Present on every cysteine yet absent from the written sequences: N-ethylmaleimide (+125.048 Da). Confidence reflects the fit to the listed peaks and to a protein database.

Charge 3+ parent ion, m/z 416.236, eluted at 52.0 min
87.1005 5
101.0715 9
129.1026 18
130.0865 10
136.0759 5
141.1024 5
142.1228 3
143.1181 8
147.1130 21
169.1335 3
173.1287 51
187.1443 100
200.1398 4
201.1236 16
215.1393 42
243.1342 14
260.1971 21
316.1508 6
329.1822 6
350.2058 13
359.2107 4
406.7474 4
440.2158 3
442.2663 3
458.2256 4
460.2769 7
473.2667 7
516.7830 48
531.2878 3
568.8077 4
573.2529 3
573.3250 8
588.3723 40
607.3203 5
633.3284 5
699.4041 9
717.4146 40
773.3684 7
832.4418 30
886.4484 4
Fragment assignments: 147.1130 is y1, 260.1971 is y2, 460.2769 is y4, 588.3723 is y5, 717.4146 is y6, 359.2107 is y6^2+, 832.4418 is y7, 473.2667 is y8^2+, 516.7830 is y9^2+, 573.3250 is y10^2+, 215.1393 is b2, 129.1026 is y1-18, 130.0865 is y1-17, 442.2663 is y4-18, 699.4041 is y6-18, 350.2058 is y6-18^2+, 187.1443 is a2, 173.1287 is internal-LS-28, 200.1398 is internal-KA, 201.1236 is internal-LS, 243.1342 is internal-EI, 316.1508 is internal-SID, 329.1822 is internal-EKA, 458.2256 is internal-EKAE
Matches:
1) TLSIDEKAEIK | 99%
Formula: C54H95N13O20
Intensity explained: 87%
Bond coverage: 9 of 10
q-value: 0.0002
Residues whose order the peaks leave open: A8-E9

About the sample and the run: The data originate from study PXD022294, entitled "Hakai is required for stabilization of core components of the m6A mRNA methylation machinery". The specimen is from Drosophila melanogaster. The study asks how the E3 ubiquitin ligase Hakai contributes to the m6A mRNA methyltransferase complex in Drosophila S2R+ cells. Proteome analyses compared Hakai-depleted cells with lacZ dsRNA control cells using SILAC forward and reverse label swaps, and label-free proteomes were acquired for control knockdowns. Conditions of this sample: strain: S2R+; material: cells; silac mix: Hakai knockdown (heavy) vs lacZ control knockdown (light), forward. Cleavage enzyme: trypsin. Data were collected with HCD fragmentation on Q Exactive Plus.